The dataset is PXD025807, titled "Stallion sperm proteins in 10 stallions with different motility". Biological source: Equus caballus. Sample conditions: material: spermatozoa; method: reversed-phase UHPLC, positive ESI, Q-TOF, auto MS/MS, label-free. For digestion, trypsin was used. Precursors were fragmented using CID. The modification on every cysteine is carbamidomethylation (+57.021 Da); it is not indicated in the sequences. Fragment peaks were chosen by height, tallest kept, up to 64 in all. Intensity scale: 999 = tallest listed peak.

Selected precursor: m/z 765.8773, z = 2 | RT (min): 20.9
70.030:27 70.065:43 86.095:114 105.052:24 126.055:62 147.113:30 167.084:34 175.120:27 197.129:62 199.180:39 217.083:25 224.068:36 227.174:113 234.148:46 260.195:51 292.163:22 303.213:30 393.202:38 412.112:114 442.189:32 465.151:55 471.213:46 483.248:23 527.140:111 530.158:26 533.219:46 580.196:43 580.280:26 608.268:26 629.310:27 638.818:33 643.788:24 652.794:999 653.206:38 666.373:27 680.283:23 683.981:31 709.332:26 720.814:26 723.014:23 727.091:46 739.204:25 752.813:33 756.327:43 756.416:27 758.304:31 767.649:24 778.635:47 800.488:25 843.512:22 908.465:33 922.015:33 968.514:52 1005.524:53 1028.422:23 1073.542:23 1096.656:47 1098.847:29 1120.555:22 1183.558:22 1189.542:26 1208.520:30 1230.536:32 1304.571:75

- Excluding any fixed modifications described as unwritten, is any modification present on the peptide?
  No, none to report.

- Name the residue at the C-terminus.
  K, that is, lysine.

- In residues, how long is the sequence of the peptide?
  13 amino acid residues.

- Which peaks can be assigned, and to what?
  y11 2+ = 652.794; imm(L/I) = 86.095; b2 = 227.174; y11 = 1304.571; y2 = 234.148; imm(P) = 70.065; a2 = 199.180; y1 = 147.113; y5 = 608.268; y12 2+ = 709.332; y11-H2O 2+ = 643.788; b10 = 1183.558

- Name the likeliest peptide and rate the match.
  ILPPNAMWMENSK
P(correct): 98%

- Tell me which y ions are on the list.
  y1, y2, y5, y11 and y12.

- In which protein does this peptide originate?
  Acyl-CoA thioesterase 9 (ACOT9, A0A9L0S5Q0), residues 340 to 352; number of other genes with the same peptide: 1.

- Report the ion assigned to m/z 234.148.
  The peak at m/z 234.148 is y2: the last 2 residues (SK), charge 1+.